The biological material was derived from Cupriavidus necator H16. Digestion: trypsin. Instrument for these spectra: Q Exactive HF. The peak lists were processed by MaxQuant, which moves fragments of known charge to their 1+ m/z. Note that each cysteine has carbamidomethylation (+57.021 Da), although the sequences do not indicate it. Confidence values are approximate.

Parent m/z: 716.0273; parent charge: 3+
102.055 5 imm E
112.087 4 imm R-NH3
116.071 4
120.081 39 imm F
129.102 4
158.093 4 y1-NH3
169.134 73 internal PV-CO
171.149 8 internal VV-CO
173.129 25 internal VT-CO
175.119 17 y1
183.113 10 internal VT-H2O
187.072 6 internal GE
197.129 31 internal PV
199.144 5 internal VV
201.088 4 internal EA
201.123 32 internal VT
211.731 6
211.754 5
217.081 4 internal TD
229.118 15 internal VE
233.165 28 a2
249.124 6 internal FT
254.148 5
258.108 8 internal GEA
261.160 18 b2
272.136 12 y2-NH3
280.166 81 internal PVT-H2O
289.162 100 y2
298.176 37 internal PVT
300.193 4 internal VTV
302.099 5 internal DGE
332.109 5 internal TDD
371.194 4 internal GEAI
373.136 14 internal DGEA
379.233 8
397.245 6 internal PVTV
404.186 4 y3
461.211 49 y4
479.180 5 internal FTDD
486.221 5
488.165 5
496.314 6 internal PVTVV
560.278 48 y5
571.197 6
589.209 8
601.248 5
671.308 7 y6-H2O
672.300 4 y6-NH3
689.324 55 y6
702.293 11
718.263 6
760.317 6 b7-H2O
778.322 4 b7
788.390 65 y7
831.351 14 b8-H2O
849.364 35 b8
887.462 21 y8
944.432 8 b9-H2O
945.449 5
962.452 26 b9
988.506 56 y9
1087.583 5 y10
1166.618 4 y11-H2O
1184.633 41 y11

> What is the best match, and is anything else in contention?
IFTDDGEAIPVTVVEVGDNR
Reliability: 99%

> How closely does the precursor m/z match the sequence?
Using the theoretical m/z of 716.0269, one obtains an error of +0.5 ppm.

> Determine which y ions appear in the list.
y1, y2, y3, y4, y5, y6, y7, y8, y9, y10 and y11.